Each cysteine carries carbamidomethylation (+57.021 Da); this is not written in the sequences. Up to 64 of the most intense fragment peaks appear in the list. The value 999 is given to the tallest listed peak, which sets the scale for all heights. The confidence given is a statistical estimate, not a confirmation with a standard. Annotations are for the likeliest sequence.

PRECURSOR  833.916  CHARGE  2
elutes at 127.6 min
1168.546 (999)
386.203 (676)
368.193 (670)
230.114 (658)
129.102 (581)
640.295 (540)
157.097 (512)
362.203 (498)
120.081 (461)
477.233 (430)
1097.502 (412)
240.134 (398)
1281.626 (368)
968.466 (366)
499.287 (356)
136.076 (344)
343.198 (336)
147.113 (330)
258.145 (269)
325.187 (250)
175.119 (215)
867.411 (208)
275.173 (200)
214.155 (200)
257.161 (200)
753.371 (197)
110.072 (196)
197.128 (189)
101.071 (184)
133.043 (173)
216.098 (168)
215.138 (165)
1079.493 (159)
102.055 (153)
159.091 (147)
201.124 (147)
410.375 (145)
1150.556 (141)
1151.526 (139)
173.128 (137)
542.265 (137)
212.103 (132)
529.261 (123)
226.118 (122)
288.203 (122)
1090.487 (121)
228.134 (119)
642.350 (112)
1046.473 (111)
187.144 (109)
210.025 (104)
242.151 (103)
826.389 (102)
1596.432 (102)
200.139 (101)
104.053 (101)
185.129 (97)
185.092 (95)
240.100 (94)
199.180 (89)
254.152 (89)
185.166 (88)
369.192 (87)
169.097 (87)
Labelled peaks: 1168.546 is y10, 386.203 is b3, 368.193 is b3-H2O, 230.114 is int. TQ, 129.102 is a1, 640.295 is y5, 157.097 is b1, 362.203 is y3, 477.233 is y4, 1097.502 is y9, 240.134 is b2-H2O, 1281.626 is y11, 968.466 is y8, 499.287 is b4, 136.076 is imm Y, 343.198 is int. TQI, 147.113 is y1, 258.145 is b2, 325.187 is int. TQI-H2O, 867.411 is y7, 275.173 is y2, 214.155 is int. QI-CO, 257.161 is y2-H2O, 753.371 is y6, 101.071 is imm Q, 216.098 is int. TN, 1079.493 is y9-H2O, 102.055 is imm E, 1151.526 is y10-NH3, 212.103 is int. TQ-H2O, 228.134 is int. NI, 242.151 is int. QI, 200.139 is int. NI-CO, 185.129 is int. IA
Possible peptides:
1. (carb)-LTQIAETNIYDSQK | good
Matched intensity: 73%
Protein: Uncharacterized protein (DPMN_074710, A0A9D3YKC3)
Location: 147-160

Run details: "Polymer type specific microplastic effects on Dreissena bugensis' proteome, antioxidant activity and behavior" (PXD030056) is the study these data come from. The sample was obtained from Dreissena rostriformis bugensis. Experimental condition: material: digestive gland. Digestion was done with trypsin. Acquisition was done on Q Exactive HF-X.